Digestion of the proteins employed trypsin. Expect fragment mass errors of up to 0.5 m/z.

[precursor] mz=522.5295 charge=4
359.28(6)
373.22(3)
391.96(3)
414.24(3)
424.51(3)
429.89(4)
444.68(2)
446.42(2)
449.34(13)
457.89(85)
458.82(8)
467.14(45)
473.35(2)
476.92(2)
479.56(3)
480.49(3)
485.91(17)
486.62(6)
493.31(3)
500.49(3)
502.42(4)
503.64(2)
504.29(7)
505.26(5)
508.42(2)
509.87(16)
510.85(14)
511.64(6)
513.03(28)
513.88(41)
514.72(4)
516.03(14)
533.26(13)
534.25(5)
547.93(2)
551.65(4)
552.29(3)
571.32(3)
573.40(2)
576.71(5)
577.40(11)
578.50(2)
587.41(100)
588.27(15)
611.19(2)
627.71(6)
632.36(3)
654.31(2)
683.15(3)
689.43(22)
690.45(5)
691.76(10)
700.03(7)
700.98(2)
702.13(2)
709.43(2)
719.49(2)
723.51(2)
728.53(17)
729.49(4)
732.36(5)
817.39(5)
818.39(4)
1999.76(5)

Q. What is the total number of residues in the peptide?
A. 20 residues in total.

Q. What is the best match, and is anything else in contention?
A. SRDPSVSHHVAPQGVSSIVK, very strong, 99%

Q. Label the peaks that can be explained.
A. 446.42 is y4; 533.26 is y5; 632.36 is y6; 689.43 is y7; 817.39 is y8; 457.89 is y9²⁺; 493.31 is y10²⁺; 723.51 is y14²⁺; 516.03 is y15³⁺; 502.42 is b9²⁺; 551.65 is b10²⁺; 587.41 is b11²⁺; 700.03 is b13²⁺; 467.14 is b13³⁺; 728.53 is b14²⁺; 485.91 is b14³⁺; 509.87 is y15-H2O³⁺; 691.76 is b13-NH3²⁺; 719.49 is b14-H2O²⁺; 513.03 is b15-H2O³⁺; 577.40 is y17³⁺ or b17³⁺; 534.25 is y5 isotope; 690.45 is y7 isotope

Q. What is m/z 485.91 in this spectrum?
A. m/z 485.91, ion b14³⁺, the first 14 residues (SRDPSVSHHVAPQG), charge 3+.

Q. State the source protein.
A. Amine oxidase domain-containing protein (A0A8W8MJI3), residues 102 to 121; it is shared, with other genes numbering 3.

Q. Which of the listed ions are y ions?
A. y4, y5, y6, y7, y8, y9, y10, y14 and y15.

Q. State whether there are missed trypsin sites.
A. The count is 1, after R2.